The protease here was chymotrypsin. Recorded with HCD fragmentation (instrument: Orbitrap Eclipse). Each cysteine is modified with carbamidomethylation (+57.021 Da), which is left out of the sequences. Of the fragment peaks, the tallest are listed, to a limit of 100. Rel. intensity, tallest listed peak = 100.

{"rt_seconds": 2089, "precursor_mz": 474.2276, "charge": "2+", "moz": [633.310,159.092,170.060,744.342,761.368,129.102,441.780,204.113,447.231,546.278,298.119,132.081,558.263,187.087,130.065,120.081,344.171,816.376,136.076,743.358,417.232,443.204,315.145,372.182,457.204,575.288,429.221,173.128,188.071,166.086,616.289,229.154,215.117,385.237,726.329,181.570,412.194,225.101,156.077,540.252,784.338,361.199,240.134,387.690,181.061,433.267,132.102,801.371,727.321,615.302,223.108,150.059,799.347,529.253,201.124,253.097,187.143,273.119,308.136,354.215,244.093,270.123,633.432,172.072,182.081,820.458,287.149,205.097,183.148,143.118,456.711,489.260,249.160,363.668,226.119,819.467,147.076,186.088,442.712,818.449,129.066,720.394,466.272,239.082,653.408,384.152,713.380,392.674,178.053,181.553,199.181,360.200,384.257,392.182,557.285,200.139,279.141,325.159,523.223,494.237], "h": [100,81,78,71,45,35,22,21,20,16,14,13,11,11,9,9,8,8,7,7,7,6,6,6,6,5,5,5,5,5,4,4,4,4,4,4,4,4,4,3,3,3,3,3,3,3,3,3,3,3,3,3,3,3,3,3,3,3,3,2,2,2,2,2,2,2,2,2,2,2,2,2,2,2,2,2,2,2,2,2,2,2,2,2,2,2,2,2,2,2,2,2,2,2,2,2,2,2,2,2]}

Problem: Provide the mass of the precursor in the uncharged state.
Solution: 946.441 Da. Working: subtract the proton mass 1.00728 from the m/z, then multiply by 2.

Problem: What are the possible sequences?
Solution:
#1 WQSGQRW	99%

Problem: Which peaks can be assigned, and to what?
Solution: [(159.092, "immonium W"), (186.088, "int(GQ)"), (187.087, "y1-H2O"), (205.097, "y1"), (273.119, "int(QSG)"), (287.149, "a2"), (298.119, "b2-NH3"), (315.145, "b2"), (344.171, "y2-NH3"), (361.199, "y2"), (363.668, "b6-NH3^2+"), (372.182, "b6^2+"), (429.221, "int(SGQR)"), (489.260, "y3"), (529.253, "y4-NH3"), (546.278, "y4"), (615.302, "y5-H2O"), (616.289, "y5-NH3"), (633.310, "y5"), (726.329, "b6-NH3"), (743.358, "b6"), (744.342, "y6-NH3"), (761.368, "y6")]

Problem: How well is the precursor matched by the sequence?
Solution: The calculated m/z is 474.2278, so the error is -0.3 ppm.

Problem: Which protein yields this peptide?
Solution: Apolipoprotein E (APOE, P02649), residues 38 to 44.

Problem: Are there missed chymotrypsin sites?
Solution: missed=1; after W1.